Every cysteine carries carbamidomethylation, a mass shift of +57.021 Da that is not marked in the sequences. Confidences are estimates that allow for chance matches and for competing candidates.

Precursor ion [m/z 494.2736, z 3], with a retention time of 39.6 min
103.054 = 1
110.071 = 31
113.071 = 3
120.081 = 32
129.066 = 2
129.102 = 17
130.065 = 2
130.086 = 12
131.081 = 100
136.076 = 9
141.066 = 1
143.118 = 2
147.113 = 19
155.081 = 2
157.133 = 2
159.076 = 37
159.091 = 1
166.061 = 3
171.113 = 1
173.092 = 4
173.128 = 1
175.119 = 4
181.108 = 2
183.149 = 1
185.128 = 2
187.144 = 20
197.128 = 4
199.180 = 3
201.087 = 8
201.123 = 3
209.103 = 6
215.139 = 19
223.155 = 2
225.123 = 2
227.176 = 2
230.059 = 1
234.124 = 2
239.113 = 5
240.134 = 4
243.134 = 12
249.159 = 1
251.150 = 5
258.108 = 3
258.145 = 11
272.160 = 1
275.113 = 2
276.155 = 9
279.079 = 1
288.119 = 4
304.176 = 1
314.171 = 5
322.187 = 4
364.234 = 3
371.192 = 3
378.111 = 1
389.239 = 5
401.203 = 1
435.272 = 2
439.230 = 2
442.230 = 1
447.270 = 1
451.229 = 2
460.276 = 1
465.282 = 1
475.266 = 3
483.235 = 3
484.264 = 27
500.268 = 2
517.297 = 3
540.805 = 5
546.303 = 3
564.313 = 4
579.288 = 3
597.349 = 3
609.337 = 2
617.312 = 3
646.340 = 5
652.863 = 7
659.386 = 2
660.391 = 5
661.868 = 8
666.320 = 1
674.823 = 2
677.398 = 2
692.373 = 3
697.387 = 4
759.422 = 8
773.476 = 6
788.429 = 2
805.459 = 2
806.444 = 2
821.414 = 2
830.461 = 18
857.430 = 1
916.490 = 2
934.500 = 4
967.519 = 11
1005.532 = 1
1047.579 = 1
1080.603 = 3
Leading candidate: SAELIHALEQIEK (high, 99%)
Mods: none
Calculated monoisotopic mass: 1479.7933 Da
Share of listed intensity explained: 71%
Cleavages seen: 12 of 12
From protein: Transcription termination/antitermination protein NusA (nusA, L7VMW8)
Organism: Thermoclostridium stercorarium
Precursor neutral mass: 1479.799 Da
Peak annotations: imm. H = 110.071, y1-H2O = 129.102, y1-NH3 = 130.086, a2 = 131.081, b2-H2O = 141.066, y1 = 147.113, internal AL-CO = 157.133, b2 = 159.076, internal AE-CO = 173.092, internal HA-CO = 181.108, internal AL = 185.128, internal LI-CO = 199.180, internal AE = 201.087, internal HA = 209.103, internal EL-CO = 215.139, internal IH-CO = 223.155, internal EL-H2O = 225.123, internal LI = 227.176, internal EL = 243.134, internal IH = 251.150, internal EQ = 258.108, y2-H2O = 258.145, y2 = 276.155, b3 = 288.119, internal AEL = 314.171, internal IHA = 322.187, internal LIH = 364.234, internal LEQ = 371.192, y3 = 389.239, b4 = 401.203, internal LIHA = 435.272, internal ALEQ = 442.230, internal HALE = 451.229, y8++ = 484.264, y4-NH3 = 500.268, y4 = 517.297, y9++ = 540.805, y10++ = 597.349, y5 = 646.340, y11-H2O++ = 652.863, y11++ = 661.868, y12++ = 697.387, y6 = 759.422, y7 = 830.461, y8 = 967.519, y9 = 1080.603

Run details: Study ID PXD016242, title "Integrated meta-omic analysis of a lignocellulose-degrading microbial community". Cells separated from substrate by centrifugation, bead-beating lysis, SDS-PAGE with each lane cut into 16 slices, in-gel trypsin digestion, C18 desalting; nanoLC-MS/MS on Q Exactive, 90 min gradient, data-dependent top-10, label-free quantification. Conditions of this sample: organism: SEM1b microbial consortium (Ruminiclostridium thermocellum, Coprothermobacter proteolyticus, Methanothermobacter thermautotrophicus and others); material: cells from culture; medium: spruce cellulose medium; time: 23 h. Proteins were subjected to digestion with trypsin. The instrument was Q Exactive, and the fragmentation method was HCD.